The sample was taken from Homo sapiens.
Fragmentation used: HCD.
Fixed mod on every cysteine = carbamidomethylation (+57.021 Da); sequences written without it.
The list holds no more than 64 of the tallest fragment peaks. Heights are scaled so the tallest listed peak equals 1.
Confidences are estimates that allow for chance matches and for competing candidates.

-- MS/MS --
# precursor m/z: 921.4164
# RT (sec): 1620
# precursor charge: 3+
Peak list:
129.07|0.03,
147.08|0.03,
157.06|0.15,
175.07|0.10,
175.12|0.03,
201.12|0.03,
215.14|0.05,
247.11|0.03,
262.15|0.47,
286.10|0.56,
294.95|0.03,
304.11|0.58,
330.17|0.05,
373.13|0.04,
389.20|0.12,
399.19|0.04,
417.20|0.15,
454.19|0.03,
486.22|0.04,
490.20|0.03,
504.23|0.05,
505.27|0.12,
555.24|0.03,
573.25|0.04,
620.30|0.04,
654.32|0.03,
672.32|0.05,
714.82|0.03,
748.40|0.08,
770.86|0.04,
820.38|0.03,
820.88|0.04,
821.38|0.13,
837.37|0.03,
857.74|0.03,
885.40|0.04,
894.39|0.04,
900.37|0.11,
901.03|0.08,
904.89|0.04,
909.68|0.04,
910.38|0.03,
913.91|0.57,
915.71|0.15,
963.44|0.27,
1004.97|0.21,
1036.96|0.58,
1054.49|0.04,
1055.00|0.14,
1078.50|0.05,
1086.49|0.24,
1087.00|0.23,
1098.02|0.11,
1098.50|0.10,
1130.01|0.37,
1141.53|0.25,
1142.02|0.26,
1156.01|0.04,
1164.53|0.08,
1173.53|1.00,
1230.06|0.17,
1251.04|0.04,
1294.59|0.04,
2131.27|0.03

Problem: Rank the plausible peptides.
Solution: SSEISSVM(ox)VGETEASSSSQDKDKDSR
Confidence: very strong, 99%

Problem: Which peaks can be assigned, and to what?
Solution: 1173.53: y22++; 1036.96: y19++; 304.11: b3; 913.91: y17++; 286.10: b3-H2O; 262.15: y2; 1130.01: y21++; 963.44: y18++; 1086.49: y20++; 1004.97: y19-CH4SO++; 1230.06: y23++; 157.06: b2-H2O; 417.20: b4; 389.20: a4; 505.27: y4; 1098.02: y21-CH4SO++; 175.07: b2; 1164.53: y22-H2O++; 748.40: y6; 672.32: b7-H2O; 504.23: b5; 330.17: internal SEI; 1294.59: y24++; 885.40: y16++; 904.89: y17-H2O++; 1054.49: y20-CH4SO++; 486.22: b5-H2O; 820.88: y15++; 1251.04: b24++; 573.25: b6-H2O; 620.30: y5; 399.19: b4-H2O; 820.38: y23+++; 837.37: b8; 201.12: internal IS; 247.11: internal VM(ox); 147.08: a2; 175.12: y1